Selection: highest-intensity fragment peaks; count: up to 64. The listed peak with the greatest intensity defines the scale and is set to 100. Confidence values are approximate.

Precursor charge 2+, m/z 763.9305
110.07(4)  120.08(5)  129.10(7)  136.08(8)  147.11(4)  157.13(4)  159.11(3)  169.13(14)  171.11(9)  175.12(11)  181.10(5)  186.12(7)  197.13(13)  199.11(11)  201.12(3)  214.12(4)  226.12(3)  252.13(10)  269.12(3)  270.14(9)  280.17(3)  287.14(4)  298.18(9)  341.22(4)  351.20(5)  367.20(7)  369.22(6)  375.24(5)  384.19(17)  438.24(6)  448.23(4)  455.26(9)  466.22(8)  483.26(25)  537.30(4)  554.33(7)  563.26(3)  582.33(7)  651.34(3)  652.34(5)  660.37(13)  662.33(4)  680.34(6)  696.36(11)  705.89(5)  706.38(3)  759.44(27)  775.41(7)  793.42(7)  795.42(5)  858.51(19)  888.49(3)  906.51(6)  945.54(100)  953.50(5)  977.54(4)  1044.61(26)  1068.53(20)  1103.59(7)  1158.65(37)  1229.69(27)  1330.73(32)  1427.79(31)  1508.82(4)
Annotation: 175.12 (y(1) +R), 375.24 (y(3) +TV), 660.37 (y(5) +D[Carbamidomethyl]L), 759.44 (y(6) +V), 858.51 (y(7) +V), 945.54 (y(8) +S), 1044.61 (y(9) +V), 1158.65 (y(10) +N), 1229.69 (y(11) +A), 1330.73 (y(12) +T), 1427.79 (y(13) +P), 197.13 (b(2) +VP), 298.18 (b(3) +T), 483.26 (b(5) +AN), 582.33 (b(6) +V), 705.89 (y(13)-NH3++), 280.17 (b(3)-H2O), 351.20 (b(4)-H2O), 651.34 (b(7)-H2O), 652.34 (b(7)-NH3), 169.13 (a(2)), 455.26 (a(5)), 171.11 (internal PT-CO), 181.10 (internal PT-H2O), 186.12 (internal NV-CO), 199.11 (internal PT), 201.12 (internal TV), 214.12 (internal NV), 252.13 (internal PTA-H2O), 269.12 (internal TAN-H2O), 270.14 (internal PTA), 287.14 (internal TAN), 384.19 (internal PTAN)
Peptide matches: {"VPTANVSVVD[Carbamidomethyl]LTVR": 0.75}
Neutral mass: 1525.846 Da

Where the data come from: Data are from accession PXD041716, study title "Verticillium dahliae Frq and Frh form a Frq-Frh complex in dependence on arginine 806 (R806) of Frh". Species sampled: Verticillium dahliae JR2. Recorded for this sample: strain: JR2; material: mycelium; medium: simulated xylem medium; time: 2 days; extract: GFP pull-down eluate. Digestion was done with trypsin. For these measurements the instrument was Q Exactive HF. Note that fragments of known charge are reported as if singly charged.